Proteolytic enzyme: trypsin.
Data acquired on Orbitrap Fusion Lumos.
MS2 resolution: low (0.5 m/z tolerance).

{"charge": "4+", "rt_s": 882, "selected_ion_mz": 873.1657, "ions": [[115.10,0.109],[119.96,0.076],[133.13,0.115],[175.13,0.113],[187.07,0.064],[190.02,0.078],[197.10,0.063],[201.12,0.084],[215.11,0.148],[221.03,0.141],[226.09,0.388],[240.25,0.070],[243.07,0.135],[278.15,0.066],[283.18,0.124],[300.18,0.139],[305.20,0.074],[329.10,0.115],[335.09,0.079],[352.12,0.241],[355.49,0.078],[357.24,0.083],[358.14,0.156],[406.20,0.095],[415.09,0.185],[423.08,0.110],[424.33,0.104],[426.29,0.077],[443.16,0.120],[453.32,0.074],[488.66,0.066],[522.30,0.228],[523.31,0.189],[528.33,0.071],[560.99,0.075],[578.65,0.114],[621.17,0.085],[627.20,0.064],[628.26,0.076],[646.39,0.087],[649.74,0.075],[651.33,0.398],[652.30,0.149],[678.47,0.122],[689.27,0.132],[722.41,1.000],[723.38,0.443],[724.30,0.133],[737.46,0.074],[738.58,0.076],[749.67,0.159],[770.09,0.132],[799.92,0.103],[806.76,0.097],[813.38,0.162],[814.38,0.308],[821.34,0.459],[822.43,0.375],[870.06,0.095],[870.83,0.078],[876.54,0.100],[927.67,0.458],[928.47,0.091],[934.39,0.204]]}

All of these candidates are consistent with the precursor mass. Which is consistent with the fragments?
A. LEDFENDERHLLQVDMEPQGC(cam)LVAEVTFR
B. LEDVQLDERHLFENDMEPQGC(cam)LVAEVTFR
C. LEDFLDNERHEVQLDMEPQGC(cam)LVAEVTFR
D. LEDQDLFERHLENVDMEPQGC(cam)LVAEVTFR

The answer is C, LEDFLDNERHEVQLDMEPQGC(cam)LVAEVTFR. Ion matches (b and y): 14 for A, 15 for B, 17 for C and 14 for D.

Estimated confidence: 0.99
Fragment ions:
  722.41 y(6)
  821.34 y(7)
  927.67 b(15)++
  723.38 y(6) M+1
  651.33 y(5)
  522.30 y(4)
  934.39 y(8)
  813.38 b(13)++
  358.14 b(3)
  652.30 y(5) M+1
  215.11 a(2)
  243.07 b(2)
  175.13 y(1)
  423.08 y(3)
  876.54 y(15)++
  406.20 y(3)-NH3
  870.06 b(14)++
  119.96 imm F
  305.20 y(2)-NH3